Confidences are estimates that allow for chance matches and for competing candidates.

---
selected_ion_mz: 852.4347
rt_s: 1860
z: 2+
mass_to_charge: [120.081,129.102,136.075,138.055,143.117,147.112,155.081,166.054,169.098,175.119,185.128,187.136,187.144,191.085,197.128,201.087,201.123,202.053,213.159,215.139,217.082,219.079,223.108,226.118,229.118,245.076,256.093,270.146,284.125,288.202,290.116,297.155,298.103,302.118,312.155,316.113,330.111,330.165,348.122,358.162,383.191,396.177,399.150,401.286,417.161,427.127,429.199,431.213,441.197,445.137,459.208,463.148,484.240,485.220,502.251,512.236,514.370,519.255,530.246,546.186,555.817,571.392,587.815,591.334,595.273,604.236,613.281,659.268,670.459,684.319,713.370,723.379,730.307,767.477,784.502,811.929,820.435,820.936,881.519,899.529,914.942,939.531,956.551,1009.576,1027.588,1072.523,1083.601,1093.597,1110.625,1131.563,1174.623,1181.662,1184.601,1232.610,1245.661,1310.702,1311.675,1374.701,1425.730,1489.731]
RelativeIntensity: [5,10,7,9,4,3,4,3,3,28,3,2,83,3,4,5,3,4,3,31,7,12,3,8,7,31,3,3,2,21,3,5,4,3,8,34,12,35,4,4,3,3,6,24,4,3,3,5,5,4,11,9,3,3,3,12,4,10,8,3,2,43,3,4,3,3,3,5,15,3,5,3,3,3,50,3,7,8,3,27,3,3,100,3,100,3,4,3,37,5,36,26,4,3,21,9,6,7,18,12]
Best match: TLDEAM[Oxidation]AGDNVGLLLR - firm
Modified residues: oxidation on M6; Chemical formula: C71H122N20O26S; Precursor error: -0.7 ppm; Cleavages seen: 14 of 15; Source protein: Elongation factor Tu (tuf, B5Y989); Protein positions: 276-291; Order not fixed by the main ion series: T1-L2
Peak labels:
175.119 y1+
288.202 y2+
401.286 y3+
514.370 y4+
571.392 y5+
670.459 y6+
784.502 y7+
899.529 y8+
956.551 y9+
1027.588 y10+
1174.623 y11+
587.815 y11++
1245.661 y12+
1374.701 y13+
1489.731 y14+
215.139 b2+
330.165 b3+
459.208 b4+
530.246 b5+
767.477 y7-NH3+
881.519 y8-H2O+
939.531 y9-NH3+
1009.576 y10-H2O+
1110.625 y11-CH4SO+
555.817 y11-CH4SO++
1181.662 y12-CH4SO+
1310.702 y13-CH4SO+
1425.730 y14-CH4SO+
197.128 b2-H2O+
312.155 b3-H2O+
441.197 b4-H2O+
512.236 b5-H2O+
613.281 b6-CH4SO+
659.268 b6-H2O+
684.319 b7-CH4SO+
730.307 b7-H2O+
187.144 a2+
431.213 a4+
502.251 a5+
820.435 precursor-CH4SO++
191.085 int(AM[Oxidation]-CO)
201.087 int(EA)
201.123 int(LD-CO)
217.082 int(DE-CO)
219.079 int(AM[Oxidation])
229.118 int(LD)
245.076 int(DE)
290.116 int(AM[Oxidation]A)
298.103 int(DEA-H2O)
316.113 int(DEA)
330.111 int(EAM[Oxidation]-H2O)
348.122 int(EAM[Oxidation])
358.162 int(LDE)
429.199 int(LDEA)
463.148 int(DEAM[Oxidation])
820.936 precursor-CH4SO++ isotope

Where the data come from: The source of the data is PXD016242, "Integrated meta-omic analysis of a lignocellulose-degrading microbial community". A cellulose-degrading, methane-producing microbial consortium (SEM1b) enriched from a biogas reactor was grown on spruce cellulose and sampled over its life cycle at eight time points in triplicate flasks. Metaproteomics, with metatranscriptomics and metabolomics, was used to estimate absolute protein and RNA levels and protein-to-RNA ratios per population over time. Experimental condition: organism: SEM1b microbial consortium (Ruminiclostridium thermocellum, Coprothermobacter proteolyticus, Methanothermobacter thermautotrophicus and others); material: cells from culture; medium: spruce cellulose medium; time: 18 h. Cleaved with trypsin. The instrument was Q Exactive, and the fragmentation method was HCD.